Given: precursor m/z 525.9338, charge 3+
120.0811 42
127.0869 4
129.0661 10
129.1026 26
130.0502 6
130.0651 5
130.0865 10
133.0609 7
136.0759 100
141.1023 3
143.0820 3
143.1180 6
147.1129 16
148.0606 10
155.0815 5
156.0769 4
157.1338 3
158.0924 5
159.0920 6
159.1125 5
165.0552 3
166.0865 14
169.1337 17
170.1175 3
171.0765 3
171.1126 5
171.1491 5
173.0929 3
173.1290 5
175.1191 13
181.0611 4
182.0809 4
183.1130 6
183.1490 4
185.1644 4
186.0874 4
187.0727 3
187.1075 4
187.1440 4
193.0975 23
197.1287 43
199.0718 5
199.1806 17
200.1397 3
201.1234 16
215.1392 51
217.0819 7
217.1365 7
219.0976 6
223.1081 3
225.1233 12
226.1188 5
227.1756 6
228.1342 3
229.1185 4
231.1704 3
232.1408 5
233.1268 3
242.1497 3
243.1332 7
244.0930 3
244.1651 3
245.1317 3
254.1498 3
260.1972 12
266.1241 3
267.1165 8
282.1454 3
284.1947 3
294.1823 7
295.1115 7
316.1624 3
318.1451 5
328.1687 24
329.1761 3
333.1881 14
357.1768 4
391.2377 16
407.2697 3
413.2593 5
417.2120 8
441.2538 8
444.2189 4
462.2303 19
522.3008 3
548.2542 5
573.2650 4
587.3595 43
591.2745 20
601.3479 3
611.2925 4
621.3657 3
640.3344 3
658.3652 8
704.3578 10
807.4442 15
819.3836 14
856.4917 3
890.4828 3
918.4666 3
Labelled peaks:
175.1191  y1 +R
232.1408  y2 +G
333.1881  y3 +T
462.2303  y4 +E
591.2745  y5 +E
704.3578  y6 +L
819.3836  y7 +D
227.1756  b2 +IL
284.1947  b3 +G
158.0924  y1-NH3
316.1624  y3-NH3
444.2189  y4-H2O
223.1081  y4-NH3^2+
573.2650  y5-H2O
640.3344  b7-H2O
199.1806  a2
Peptide call: ILGADTSVDLEETGR, probability 99%
PTMs: none | Matched intensity: 15% | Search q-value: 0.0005 | Protein's organism: Mus musculus

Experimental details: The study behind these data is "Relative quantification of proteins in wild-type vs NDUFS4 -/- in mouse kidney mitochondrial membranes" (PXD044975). Sample: Mus musculus. Sample conditions: material: kidney mitochondrial membranes; genotype: Ndufs4 knockout (-/-); health: Leigh syndrome model; time: age 4-5 weeks. Digestion was done with trypsin. Data were collected with HCD fragmentation on Q Exactive HF.